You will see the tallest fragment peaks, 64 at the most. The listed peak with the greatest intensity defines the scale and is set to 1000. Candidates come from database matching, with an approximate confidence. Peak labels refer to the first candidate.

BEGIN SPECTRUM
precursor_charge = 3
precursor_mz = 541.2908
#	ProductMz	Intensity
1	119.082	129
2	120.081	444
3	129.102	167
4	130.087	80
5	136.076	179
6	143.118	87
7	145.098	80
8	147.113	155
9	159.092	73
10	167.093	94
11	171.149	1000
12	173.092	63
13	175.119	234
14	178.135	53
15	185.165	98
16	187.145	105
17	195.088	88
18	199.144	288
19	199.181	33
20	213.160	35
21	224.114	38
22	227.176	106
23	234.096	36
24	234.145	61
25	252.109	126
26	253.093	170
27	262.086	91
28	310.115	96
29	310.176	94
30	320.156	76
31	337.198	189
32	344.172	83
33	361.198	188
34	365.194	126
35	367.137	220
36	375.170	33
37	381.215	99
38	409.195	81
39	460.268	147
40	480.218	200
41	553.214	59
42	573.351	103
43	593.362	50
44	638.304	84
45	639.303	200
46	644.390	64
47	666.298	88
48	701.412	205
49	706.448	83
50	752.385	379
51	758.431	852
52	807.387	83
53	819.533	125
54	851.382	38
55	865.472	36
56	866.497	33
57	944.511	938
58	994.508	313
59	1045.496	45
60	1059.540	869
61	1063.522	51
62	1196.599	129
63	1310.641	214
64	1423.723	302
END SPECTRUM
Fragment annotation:
m/z 159.09: imm W
m/z 167.09: internal GH-CO
m/z 171.15: a2+
m/z 175.12: y1+
m/z 185.17: internal VL-CO
m/z 195.09: internal GH
m/z 199.14: b2+
m/z 213.16: internal VL
m/z 252.11: internal GGH
m/z 253.09: internal HD
m/z 310.12: internal GHD
m/z 344.17: y2-NH3+
m/z 361.20: y2+
m/z 365.19: internal LGGH
m/z 367.14: internal GGHD
m/z 460.27: y3+
m/z 573.35: y4+
m/z 644.39: y5+
m/z 701.41: y6+
m/z 758.43: y7+
m/z 944.51: y8+
m/z 1059.54: y9+
m/z 1196.60: y10+
m/z 1310.64: y12+
m/z 1423.72: y13+
Putative IDs:
#1 VVLGGHDWGGALVWR 99%
Mods: none
Theoretical neutral mass: 1620.8525 Da
Mass error: -1.2 ppm
Protein: AB hydrolase-1 domain-containing protein (BJF96_g9149, A0A2J8FL27)
Position in protein: 112-126
Organism: Verticillium dahliae

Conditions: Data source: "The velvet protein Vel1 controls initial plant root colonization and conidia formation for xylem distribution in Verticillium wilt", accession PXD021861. Organism(s): Verticillium dahliae JR2. The sample: strain: JR2; material: mycelium; medium: potato dextrose medium; time: 72 h growth; extract: GFP-Trap affinity pull-down. Proteins were digested with trypsin. Which instrument? Q Exactive HF. Charge deconvolution was applied to those fragments whose charge was readable.